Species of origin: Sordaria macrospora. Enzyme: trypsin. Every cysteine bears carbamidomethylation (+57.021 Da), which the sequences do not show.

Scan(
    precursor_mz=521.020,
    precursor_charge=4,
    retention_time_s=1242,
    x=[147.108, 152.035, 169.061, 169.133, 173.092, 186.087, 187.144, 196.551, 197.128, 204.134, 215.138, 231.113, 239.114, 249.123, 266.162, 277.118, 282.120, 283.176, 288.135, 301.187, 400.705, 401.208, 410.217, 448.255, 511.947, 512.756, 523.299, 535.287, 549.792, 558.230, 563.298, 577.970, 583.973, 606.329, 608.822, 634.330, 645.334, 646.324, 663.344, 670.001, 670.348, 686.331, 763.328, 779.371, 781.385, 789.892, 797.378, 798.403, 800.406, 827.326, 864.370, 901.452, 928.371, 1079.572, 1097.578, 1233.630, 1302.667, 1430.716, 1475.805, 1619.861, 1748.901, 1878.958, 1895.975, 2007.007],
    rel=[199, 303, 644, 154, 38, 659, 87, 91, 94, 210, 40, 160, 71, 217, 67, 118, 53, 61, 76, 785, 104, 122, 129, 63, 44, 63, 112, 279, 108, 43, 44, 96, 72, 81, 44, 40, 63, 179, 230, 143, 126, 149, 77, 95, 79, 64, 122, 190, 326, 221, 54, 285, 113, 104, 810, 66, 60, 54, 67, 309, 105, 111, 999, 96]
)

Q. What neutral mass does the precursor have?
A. Neutral mass = 4 × (m/z − 1.00728) = 2080.051 Da.

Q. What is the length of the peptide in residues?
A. The peptide has 19 residues.

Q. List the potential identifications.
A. GQFESGHKIPVTHQSFPGK (0.99)

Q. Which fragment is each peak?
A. 1895.975: y17, 1097.578: y10, 301.187: y3, 186.087: b2, 169.061: b2-NH3, 800.406: y7, 1619.861: y15, 901.452: y8, 535.287: y5, 663.344: y6, 249.123: int(FE-CO), 204.134: y2, 646.324: y6-NH3, 169.133: int(PV-CO), 410.217: int(SGHK), 277.118: int(FE), 1878.958: y17-NH3, 1748.901: y16, 1079.572: y10-H2O, 400.705: y7++, 2007.007: y18-NH3, 197.128: int(PV), 239.114: int(TH), 266.162: int(HK), 1475.805: y13, 448.255: y4, 645.334: y6-H2O, 283.176: y3-H2O, 282.120: int(SGH)

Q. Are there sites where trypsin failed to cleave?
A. Cleavage did not occur after K8; the total is 1.

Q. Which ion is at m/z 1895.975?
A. Identity of m/z 1895.975: y17 - the last 17 residues (FESGHKIPVTHQSFPGK), charge 1+.